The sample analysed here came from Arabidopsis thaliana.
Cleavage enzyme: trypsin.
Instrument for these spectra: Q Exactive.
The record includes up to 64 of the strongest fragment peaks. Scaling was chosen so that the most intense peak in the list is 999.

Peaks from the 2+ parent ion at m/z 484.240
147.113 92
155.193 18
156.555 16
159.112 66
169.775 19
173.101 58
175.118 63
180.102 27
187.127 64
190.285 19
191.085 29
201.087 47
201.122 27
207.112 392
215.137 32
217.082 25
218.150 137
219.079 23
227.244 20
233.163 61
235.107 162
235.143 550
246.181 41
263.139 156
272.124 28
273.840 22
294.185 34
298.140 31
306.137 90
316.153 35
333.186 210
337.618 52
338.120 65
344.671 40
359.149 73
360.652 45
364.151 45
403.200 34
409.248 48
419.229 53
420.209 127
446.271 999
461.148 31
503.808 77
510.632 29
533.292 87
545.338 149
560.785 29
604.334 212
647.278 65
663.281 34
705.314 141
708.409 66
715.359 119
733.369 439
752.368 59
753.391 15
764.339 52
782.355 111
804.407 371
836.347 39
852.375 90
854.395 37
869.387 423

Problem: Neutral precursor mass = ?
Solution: 966.465 Da, from (m/z − 1.00728) × 2.

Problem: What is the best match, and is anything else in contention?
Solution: YAEALSDAK - 0.99

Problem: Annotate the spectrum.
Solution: 147.113: y1 +K | 218.150: y2 +A | 420.209: y4 +SD | 533.292: y5 +L | 604.334: y6 +A | 733.369: y7 +E | 804.407: y8 +A | 235.107: b2 +YA | 364.151: b3 +E | 201.122: y2-NH3 | 316.153: y3-NH3 | 715.359: y7-H2O | 207.112: a2 | 272.124: internal AEA

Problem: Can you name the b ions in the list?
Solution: b2 and b3.

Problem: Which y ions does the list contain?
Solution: y1, y2, y4, y5, y6, y7 and y8.

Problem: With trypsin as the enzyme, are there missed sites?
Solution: None were missed.